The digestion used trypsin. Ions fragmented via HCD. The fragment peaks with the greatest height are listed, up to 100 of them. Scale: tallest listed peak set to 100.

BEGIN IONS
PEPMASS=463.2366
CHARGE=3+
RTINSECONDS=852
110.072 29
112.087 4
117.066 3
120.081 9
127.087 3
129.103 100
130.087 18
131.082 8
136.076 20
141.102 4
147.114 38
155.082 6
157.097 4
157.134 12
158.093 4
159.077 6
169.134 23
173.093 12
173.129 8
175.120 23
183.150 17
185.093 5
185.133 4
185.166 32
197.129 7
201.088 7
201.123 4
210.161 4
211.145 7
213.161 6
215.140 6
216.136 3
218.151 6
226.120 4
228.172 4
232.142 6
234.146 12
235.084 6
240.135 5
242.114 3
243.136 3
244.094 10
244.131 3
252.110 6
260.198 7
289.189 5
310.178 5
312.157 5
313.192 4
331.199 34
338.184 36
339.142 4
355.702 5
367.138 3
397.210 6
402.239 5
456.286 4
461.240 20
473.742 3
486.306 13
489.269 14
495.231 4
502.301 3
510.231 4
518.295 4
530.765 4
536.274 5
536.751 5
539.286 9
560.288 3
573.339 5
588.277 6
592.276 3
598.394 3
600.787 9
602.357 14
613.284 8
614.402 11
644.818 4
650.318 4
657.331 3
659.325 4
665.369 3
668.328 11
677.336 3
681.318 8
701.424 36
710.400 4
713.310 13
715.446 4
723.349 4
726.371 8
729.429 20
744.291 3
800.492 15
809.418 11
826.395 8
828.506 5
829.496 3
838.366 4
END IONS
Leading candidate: VLDGGHKVEDYR
How sure: very high, 99%
Other possibilities: none close
Molecular formula: C60H94N18O20
Monoisotopic mass: 1386.6892 Da
Error: -0.9 ppm
Share of listed intensity explained: 21%
Cleavages seen: 8 of 11
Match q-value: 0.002
Neutral mass: 1386.688 Da
Fragment assignments: 338.18 [y2] | 185.17 [a2] | 110.07 [immonium H] | 175.12 [y1] | 136.08 [immonium Y] | 809.42 [y6] | 681.32 [y5] | 588.28 [y10++] | 252.11 [internal GGH] | 213.16 [b2] | 310.18 [b3-H2O] | 644.82 [y11++] | 158.09 [y1-NH3] | 112.09 [immonium R-NH3] | 530.77 [y9++] | 473.74 [y7++] | 367.14 [internal DGGH]